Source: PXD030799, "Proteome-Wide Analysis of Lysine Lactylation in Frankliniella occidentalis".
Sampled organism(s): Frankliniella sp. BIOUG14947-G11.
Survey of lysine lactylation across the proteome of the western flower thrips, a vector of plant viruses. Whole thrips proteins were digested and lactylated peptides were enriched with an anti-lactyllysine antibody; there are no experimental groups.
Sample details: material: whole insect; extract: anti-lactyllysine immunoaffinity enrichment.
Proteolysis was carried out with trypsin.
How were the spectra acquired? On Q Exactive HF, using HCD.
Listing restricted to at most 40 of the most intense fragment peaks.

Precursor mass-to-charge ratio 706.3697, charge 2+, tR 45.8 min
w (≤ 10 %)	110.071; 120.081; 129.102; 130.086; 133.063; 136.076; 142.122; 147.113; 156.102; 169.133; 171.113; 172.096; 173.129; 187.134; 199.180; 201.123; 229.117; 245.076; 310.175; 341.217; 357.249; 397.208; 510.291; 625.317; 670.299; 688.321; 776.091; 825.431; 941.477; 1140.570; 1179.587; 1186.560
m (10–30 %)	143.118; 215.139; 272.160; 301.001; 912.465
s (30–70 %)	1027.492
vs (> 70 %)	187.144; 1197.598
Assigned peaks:
129.102  y1-H2O
130.086  y1-NH3
136.076  Imm-Y
143.118  int IG-CO
147.113  y1
171.113  int IG
173.129  int LS-CO
187.144  a2
201.123  int LS
215.139  b2
229.117  int ID
272.160  b3
310.175  y2
397.208  y3
510.291  y4
625.317  y5
825.431  y6
912.465  y7
1027.492  y8
1140.570  y9
1179.587  y10-H2O
1197.598  y10
Top hit: TIGIDSK[Lactyl]DLSYK
Assignment confidence: good, 90%
Modifications: lactylation on K7 | Theoretical neutral mass: 1410.7242 Da | Matched intensity: 84% | Bonds covered: 10 of 11 | Order not shown by the fragments: T1-I2